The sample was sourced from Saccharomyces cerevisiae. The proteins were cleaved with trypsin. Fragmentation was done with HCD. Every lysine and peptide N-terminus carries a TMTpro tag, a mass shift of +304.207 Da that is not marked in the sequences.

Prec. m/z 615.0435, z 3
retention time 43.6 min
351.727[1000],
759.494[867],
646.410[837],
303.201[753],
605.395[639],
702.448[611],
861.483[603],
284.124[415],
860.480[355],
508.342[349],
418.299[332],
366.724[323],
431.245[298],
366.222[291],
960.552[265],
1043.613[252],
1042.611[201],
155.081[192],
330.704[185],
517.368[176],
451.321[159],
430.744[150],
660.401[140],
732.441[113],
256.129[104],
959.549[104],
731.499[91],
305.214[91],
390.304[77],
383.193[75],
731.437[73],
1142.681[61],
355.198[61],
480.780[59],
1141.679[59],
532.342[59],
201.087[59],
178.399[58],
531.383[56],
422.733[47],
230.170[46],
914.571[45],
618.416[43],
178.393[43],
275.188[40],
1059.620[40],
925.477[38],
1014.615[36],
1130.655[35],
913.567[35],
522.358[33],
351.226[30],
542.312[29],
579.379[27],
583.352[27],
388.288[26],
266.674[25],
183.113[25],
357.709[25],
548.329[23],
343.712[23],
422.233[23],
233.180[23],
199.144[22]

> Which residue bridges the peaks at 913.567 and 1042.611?
The match is glutamate (E): gap 129.044, residue mass 129.043.

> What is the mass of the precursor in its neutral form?
1842.109 Da. Working: subtract the proton mass 1.00728 from the m/z, then multiply by 3.

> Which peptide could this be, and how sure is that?
IVEIPGEVPPGK (0.99)

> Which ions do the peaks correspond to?
451.321 (y1) | 508.342 (y2) | 605.395 (y3) | 303.201 (y3^2+) | 702.448 (y4) | 351.727 (y4^2+) | 418.299 (b1) | 517.368 (b2) | 646.410 (b3) | 759.494 (b4) | 913.567 (b6) | 1042.611 (b7) | 1141.679 (b8) | 390.304 (a1) | 618.416 (a3) | 731.499 (a4) | 1014.615 (a7) | 155.081 (internal PG) | 284.124 (internal PGE) | 383.193 (internal PGEV) | 305.214 (cleaved tag) | 1043.613 (b7 M+1) | 1142.681 (b8 M+1)

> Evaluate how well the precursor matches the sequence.
Against the calculated m/z of 615.0443, the error is -1.4 ppm.

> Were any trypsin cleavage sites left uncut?
The peptide contains none.